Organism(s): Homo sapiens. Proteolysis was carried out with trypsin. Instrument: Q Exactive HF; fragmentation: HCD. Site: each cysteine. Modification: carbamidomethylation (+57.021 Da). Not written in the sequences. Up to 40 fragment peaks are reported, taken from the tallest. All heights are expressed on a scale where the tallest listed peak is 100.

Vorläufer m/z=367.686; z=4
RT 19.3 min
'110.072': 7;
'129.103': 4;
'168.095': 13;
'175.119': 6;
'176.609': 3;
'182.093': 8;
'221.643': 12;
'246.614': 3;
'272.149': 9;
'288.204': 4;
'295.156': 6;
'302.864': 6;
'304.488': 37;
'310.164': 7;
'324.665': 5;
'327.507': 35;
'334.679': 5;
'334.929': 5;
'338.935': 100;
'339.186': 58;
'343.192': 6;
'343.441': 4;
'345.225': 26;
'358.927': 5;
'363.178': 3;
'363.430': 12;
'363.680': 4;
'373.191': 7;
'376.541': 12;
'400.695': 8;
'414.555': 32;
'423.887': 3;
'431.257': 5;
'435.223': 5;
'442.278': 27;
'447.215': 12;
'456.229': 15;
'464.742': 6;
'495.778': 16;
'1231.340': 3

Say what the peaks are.
y1 +R = 175.119, y2 +L = 288.204, y3 +G = 345.225, y4 +P = 442.278, y4²⁺ = 221.643, y12³⁺ = 447.215, y8-H3PO4²⁺ = 431.257, y9-H3PO4²⁺ = 495.778, b4-NH3²⁺ = 182.093, b5-NH3²⁺ = 246.614, b6-NH3²⁺ = 324.665, b7-NH3²⁺ = 373.191, b9-H3PO4²⁺ = 464.742, parent-H3PO4⁴⁺ = 343.192, parent-NH3⁴⁺ = 363.430, immonium H = 110.072, parent-H3PO4⁴⁺+i = 343.441, parent-NH3⁴⁺+i = 363.680

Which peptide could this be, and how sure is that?
KGGHERPPS(ph)PGLR
Confidence: 0.99

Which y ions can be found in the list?
y1, y2, y3, y4 and y12.

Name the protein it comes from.
Pleckstrin homology-like domain family B member 1 (PHLDB1, Q86UU1), residues 316 to 328.

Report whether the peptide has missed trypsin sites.
1 skipped, after K1.